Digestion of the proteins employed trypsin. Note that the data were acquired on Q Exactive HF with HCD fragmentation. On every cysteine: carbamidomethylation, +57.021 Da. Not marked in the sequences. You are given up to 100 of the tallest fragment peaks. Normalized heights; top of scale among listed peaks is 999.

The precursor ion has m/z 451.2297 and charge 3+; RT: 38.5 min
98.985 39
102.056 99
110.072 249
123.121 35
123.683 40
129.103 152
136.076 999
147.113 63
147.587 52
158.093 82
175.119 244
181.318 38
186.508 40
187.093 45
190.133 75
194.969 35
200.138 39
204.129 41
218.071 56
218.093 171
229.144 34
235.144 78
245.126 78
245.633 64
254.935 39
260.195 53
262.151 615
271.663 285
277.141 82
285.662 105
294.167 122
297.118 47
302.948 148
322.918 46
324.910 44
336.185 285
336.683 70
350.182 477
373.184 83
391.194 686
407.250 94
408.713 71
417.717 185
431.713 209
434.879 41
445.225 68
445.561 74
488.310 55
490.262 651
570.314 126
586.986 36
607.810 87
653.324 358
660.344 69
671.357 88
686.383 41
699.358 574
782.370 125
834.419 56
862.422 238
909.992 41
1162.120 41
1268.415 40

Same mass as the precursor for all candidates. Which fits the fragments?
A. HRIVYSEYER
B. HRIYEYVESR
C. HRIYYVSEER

B, peptide HRIYEYVESR. Matched b and y fragment ions: 6 for A, 18 for B and 9 for C.

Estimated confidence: almost certain
Peaks accounted for:
- imm Y, 136.076
- y3, 391.194
- y4, 490.262
- y2, 262.151
- b5, 699.358
- b5++, 350.182
- y5, 653.324
- imm H, 110.072
- y1, 175.119
- b6, 862.422
- b6++, 431.713
- b4, 570.314
- y6, 782.370
- b2, 294.167
- b4++, 285.662
- imm E, 102.056
- b3, 407.250
- a5, 671.357
- y9++, 607.810
- y3-H2O, 373.184
- y1-NH3, 158.093
- b2-NH3, 277.141
- y2-NH3, 245.126
- prec-H2O+++ isotope, 445.561
- prec-H2O+++, 445.225
- y4++, 245.633
- a6, 834.419
- b2++, 147.587
- y3-H2O++, 187.093
- b3++, 204.129